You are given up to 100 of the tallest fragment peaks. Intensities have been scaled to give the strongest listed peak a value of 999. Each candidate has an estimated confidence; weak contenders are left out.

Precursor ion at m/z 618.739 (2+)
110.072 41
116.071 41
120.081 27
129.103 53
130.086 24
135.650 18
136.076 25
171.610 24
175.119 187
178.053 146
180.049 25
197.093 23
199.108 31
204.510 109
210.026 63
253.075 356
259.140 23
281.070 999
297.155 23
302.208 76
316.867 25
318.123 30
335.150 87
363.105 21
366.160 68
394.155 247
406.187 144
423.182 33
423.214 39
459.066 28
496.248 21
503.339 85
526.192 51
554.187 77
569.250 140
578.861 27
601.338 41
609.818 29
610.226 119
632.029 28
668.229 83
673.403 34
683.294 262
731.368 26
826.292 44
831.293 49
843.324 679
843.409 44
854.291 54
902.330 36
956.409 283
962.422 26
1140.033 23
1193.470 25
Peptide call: C[Pyro-carbamidomethyl]HLC[Carbamidomethyl]NYAC[Carbamidomethyl]R (likely)
Matched peaks:
b2	281.070
y6	843.324
a2	253.075
y7	956.409
y5	683.294
b3	394.155
y1	175.119
y3	406.187
y4	569.250
precursor-NH3++	610.226
y2	335.150
b5	668.229
b4	554.187
a3	366.160
a4	526.192
b6	831.293
y6-NH3	826.292
immonium H	110.072
b7	902.330
y2-NH3	318.123
immonium Y	136.076

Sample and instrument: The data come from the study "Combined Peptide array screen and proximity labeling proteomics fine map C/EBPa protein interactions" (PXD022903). The sample was taken from Homo sapiens. NB4 cells grown with 1 mM biotin and doxycycline for 24 h, RIPA lysis, neutravidin-agarose pulldown, LysC/trypsin digestion, C18 stage tips; Easy-nLC1200, 2 h C18 gradient, Q Exactive HF-X, DDA top20, label-free quantification. Protease for the digest: trypsin. Spectra were acquired by HCD fragmentation.